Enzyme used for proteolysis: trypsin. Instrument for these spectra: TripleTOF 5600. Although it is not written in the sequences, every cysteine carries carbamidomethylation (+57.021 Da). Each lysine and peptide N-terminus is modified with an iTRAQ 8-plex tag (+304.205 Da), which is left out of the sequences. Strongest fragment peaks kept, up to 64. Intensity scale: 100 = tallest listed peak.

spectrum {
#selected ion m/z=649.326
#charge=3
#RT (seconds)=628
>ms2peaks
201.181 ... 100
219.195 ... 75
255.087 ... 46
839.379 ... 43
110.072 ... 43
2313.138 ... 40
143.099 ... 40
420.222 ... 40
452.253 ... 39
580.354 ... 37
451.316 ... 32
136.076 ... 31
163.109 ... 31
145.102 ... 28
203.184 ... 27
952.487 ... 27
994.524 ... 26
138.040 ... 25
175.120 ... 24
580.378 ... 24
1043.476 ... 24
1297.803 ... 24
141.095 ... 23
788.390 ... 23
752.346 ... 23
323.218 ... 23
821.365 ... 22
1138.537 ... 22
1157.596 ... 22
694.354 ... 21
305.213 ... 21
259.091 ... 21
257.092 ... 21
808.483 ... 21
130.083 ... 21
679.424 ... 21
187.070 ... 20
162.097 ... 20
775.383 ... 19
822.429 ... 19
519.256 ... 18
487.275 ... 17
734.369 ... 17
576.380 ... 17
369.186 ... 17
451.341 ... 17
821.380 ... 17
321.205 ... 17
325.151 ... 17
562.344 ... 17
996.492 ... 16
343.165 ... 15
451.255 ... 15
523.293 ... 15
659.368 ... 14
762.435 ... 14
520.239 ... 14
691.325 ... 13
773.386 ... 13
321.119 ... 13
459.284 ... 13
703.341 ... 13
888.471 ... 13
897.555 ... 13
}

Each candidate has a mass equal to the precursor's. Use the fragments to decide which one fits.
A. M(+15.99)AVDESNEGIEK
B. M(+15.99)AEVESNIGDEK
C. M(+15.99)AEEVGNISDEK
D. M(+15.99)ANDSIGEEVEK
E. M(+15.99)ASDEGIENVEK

D = M(+15.99)ANDSIGEEVEK.

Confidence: 99%
Ion assignments:
305.213 intact tag
451.316 y1
452.253 b1
459.284 b2-CH4SO
523.293 b2
562.344 y2-H2O
580.354 y2
679.424 y3
752.346 b4
775.383 b5-CH4SO
808.483 y4
821.380 b5-H2O
839.379 b5
888.471 b6-CH4SO
952.487 b6
994.524 y6
1138.537 b8